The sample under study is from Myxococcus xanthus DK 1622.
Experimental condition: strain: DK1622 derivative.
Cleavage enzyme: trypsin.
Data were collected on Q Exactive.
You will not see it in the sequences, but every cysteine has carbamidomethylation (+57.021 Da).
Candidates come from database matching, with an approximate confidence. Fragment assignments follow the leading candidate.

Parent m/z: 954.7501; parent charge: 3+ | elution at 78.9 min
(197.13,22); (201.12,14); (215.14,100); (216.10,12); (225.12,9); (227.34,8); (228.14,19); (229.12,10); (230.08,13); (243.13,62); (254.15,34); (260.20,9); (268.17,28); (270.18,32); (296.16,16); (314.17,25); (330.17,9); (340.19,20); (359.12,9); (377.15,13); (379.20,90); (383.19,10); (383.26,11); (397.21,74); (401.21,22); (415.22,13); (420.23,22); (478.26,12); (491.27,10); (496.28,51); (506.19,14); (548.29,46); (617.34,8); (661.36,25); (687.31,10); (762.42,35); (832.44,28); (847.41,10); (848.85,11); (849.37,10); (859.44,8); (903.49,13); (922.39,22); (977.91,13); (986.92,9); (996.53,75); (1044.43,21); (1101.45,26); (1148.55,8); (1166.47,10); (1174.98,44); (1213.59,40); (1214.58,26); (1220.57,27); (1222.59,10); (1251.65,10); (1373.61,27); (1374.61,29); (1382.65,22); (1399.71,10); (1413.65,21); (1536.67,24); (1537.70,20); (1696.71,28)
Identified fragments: 260.20 -> y2, 420.23 -> y3, 491.27 -> y4, 548.29 -> y5, 762.42 -> y7, 996.53 -> y9, 1213.59 -> y11, 1373.61 -> y12, 687.31 -> y12^2, 1536.67 -> y13, 1696.71 -> y14, 848.85 -> y14^2, 922.39 -> y15^2, 986.92 -> y16^2, 1044.43 -> y17^2, 1174.98 -> y19^2, 243.13 -> b2, 314.17 -> b3, 415.22 -> b4, 661.36 -> b6, 1101.45 -> b18^2, 977.91 -> y16-H2O^2, 1166.47 -> y19-NH3^2, 225.12 -> b2-H2O, 296.16 -> b3-H2O, 397.21 -> b4-H2O, 496.28 -> b5-H2O, 215.14 -> a2, 201.12 -> internal TV, 230.08 -> internal ND, 359.12 -> internal NDE, 377.15 -> internal FND, 1374.61 -> y12+i
Best candidate: ELATVFNDEFCYCGCPHTLGACLK
ID confidence: confident, 99%
PTMs: only the fixed ones
Explained intensity: 62%
Source protein: Thioredoxin domain protein (MXAN_5197, Q1D1X3)
Taxon: Myxococcus xanthus